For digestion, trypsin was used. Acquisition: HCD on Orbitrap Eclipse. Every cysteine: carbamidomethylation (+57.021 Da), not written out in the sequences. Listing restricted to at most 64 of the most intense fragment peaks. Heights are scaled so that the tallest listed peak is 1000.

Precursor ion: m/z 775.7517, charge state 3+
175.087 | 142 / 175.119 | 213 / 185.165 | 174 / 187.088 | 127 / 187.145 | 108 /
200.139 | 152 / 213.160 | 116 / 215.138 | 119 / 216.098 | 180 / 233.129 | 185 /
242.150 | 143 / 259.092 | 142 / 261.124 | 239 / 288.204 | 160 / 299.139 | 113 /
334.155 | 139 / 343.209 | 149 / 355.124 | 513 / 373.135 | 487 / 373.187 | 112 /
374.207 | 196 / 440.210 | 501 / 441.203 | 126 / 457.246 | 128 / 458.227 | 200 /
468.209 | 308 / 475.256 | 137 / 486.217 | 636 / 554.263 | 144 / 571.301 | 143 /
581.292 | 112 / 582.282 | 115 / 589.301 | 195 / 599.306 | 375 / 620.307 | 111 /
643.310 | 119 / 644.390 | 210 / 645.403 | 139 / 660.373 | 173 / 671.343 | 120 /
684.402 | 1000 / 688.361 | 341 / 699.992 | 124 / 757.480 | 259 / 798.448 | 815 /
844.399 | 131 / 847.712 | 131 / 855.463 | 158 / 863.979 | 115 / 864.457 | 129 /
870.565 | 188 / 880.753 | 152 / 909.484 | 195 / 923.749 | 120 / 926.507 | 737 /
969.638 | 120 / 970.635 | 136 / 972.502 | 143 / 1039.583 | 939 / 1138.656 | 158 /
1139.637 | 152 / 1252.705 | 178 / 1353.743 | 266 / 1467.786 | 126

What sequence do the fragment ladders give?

Charge 3+ and m/z 775.7517 put the neutral mass of the precursor at 2324.233 Da.

y-ion ladder, read starting at the C-terminus, from H2O plus a proton (19.018):
y1 175.119: +156.101 = R
y2 288.204: +113.085 = L/I
y 684.402: +396.198 = a stretch of undetermined residues
y 798.448: +114.046 = N
y 926.507: +128.059 = Q
y 1039.583: +113.076 = L/I
y 1138.656: +99.073 = V
y 1252.705: +114.049 = N
y 1353.743: +101.038 = T
Intact peptide (MH+) less the final y ion: 971.50 = a stretch of undetermined residues

We read the b series from the N-terminus, starting from a proton (1.007):
b2 259.092: +258.085 = possibly E + E
b3 373.135: +114.043 = N
b4 486.217: +113.082 = L/I
b5 599.306: +113.089 = L/I
b 972.502: +373.196 = a stretch of undetermined residues

Sequence with mass gaps: [258.085 Da]NLL[373.196 Da]TNVLQN[396.198 Da]LR. I and L are not distinguished.

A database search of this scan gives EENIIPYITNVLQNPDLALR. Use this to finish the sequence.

EE accounts for the 258.085 gap (calc. 258.085).
PYI accounts for the 373.196 gap (calc. 373.200).
PDLA accounts for the 396.198 gap (calc. 396.201).
Calculated mass 2324.238 Da; observed 2324.233 Da.

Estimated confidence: confident
Marked peaks: 175.12 -> y(1) | 185.17 -> int. VL-CO | 187.15 -> int. IT-CO | 213.16 -> int. VL | 215.14 -> int. IT | 216.10 -> int. TN | 233.13 -> int. PY-CO | 242.15 -> int. LQ | 259.09 -> b(2) | 261.12 -> int. PY | 288.20 -> y(2) | 355.12 -> b(3)-H2O | 373.14 -> b(3) | 374.21 -> int. IPY | 440.21 -> int. NPDL | 458.23 -> a(4) | 468.21 -> b(4)-H2O | 475.26 -> int. PYIT | 486.22 -> b(4) | 581.29 -> b(5)-H2O | 582.28 -> b(5)-NH3 | 589.30 -> int. PYITN | 599.31 -> b(5) | 684.40 -> y(6) | 688.36 -> int. PYITNV | 798.45 -> y(7) | 855.46 -> y(15)-NH3²⁺ | 863.98 -> y(15)²⁺ | 909.48 -> y(8)-NH3 | 926.51 -> y(8) | 972.50 -> b(8) | 1039.58 -> y(9) | 1138.66 -> y(10) | 1252.71 -> y(11) | 1353.74 -> y(12)